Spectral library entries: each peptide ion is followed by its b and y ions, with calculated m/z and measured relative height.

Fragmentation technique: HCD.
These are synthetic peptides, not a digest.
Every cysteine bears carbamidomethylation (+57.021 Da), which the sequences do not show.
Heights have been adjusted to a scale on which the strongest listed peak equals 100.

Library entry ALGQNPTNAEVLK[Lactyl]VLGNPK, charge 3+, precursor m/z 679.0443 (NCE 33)
147.113   20% <y(1)>
185.128   20% <b(2)>
242.150   4% <b(3)>
244.166   82% <y(2)>
358.208   33% <y(3)>
370.208   7% <b(4)>
414.253   10% <y(7)^2+>
415.230   78% <y(4)>
470.795   12% <y(8)^2+>
484.251   18% <b(5)>
528.314   86% <y(5)>
627.382   100% <y(6)>
682.352   4% <b(7)>
704.875   3% <b(13)^2+>
776.441   2% <y(14)^2+>
796.395   12% <b(8)>
827.499   78% <y(7)>
867.432   20% <b(9)>
940.583   53% <y(8)>
996.474   46% <b(10)>
1039.651   22% <y(9)>
1095.543   28% <b(11)>
1168.694   6% <y(10)>
1208.627   29% <b(12)>
1239.731   5% <y(11)>
1353.774   2% <y(12)>
1408.743   4% <b(13)>

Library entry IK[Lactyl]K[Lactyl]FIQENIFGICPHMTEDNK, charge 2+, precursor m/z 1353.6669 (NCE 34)
147.113   12% <y(1)>
261.156   22% <y(2)>
314.207   70% <b(2)>
376.183   9% <y(3)>
505.225   7% <y(4)>
514.324   100% <b(3)>
606.273   25% <y(5)>
661.392   37% <b(4)>
737.313   22% <y(6)>
774.476   18% <b(5)>
874.372   26% <y(7)>
971.425   67% <y(8)>

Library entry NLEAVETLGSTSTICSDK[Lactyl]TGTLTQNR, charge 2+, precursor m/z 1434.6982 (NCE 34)
175.119   28% <y(1)>
228.134   94% <b(2)>
289.162   11% <y(2)>
357.177   70% <b(3)>
417.220   15% <y(3)>
428.214   87% <b(4)>
518.268   43% <y(4)>
527.282   29% <b(5)>
631.352   22% <y(5)>
656.325   8% <b(6)>
757.373   12% <b(7)>
789.421   48% <y(7)>
890.469   51% <y(8)>
1090.585   100% <y(9)>
1205.612   28% <y(10)>
1292.644   29% <y(11)>
1321.135   29% <y(24)^2+>

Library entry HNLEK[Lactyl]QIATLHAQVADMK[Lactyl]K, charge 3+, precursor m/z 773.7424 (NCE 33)
147.113   48% <y(1)>
252.109   100% <b(2)>
297.152   2% <y(4)^2+>
347.229   61% <y(2)>
347.680   17% <b(5)^2+>
365.193   19% <b(3)>
411.709   17% <b(6)^2+>
468.251   16% <b(7)^2+>
478.269   50% <y(3)>
494.236   27% <b(4)>
503.769   8% <b(8)^2+>
550.282   39% <y(9)^2+>
554.293   10% <b(9)^2+>
593.296   23% <y(4)>
606.824   6% <y(10)^2+>
657.348   11% <y(11)^2+>
664.333   40% <y(5)>
679.365   28% <b(11)^2+>
692.866   5% <y(12)^2+>
694.352   26% <b(5)>
714.883   22% <b(12)^2+>
749.408   8% <y(13)^2+>
763.402   26% <y(6)>
778.913   34% <b(13)^2+>
813.438   15% <y(14)^2+>
822.410   60% <b(6)>
828.447   17% <b(14)^2+>
863.965   10% <b(15)^2+>
891.460   30% <y(7)>
913.496   20% <y(15)^2+>
921.479   61% <b(16)^2+>
935.495   30% <b(7)>
962.498   83% <y(8)>
978.017   13% <y(16)^2+>
986.999   17% <b(17)^2+>
1006.532   24% <b(8)>
1034.559   21% <y(17)^2+>
1087.057   3% <b(18)^2+>
1091.580   20% <y(18)^2+>
1099.556   62% <y(9)>
1107.579   25% <b(9)>
1212.641   17% <y(10)>
1220.663   30% <b(10)>
1313.688   25% <y(11)>
1357.722   3% <b(11)>
1384.725   27% <y(12)>
1428.759   5% <b(12)>
1497.809   13% <y(13)>
1625.868   3% <y(14)>
1825.984   2% <y(15)>